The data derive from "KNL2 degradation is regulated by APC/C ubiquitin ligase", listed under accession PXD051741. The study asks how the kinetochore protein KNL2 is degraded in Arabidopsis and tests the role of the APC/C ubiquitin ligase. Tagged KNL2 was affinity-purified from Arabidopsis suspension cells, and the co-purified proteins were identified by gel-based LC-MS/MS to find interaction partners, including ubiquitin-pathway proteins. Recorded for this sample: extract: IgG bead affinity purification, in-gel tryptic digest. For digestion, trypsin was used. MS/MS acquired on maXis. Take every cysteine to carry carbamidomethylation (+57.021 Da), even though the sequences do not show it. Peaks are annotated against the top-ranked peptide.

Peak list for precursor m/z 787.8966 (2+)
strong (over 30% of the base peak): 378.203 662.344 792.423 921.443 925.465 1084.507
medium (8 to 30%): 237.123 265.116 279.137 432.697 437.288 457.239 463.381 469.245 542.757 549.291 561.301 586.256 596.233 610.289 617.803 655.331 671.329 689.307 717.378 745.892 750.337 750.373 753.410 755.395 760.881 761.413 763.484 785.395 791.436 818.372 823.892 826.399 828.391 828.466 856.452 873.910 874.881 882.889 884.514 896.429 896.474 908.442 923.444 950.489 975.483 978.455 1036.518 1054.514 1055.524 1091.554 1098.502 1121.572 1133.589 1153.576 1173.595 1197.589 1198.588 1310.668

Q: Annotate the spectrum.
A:
y5	561.301
y6	662.344
y7	761.413
y8	921.443
y9	1084.507
y9++	542.757
y10	1197.589
y11	1310.668
b2	265.116
b3	378.203
a2	237.123
y10 13C	1198.588

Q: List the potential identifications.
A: TYLLYCVTGEVTR
Confidence: 0.99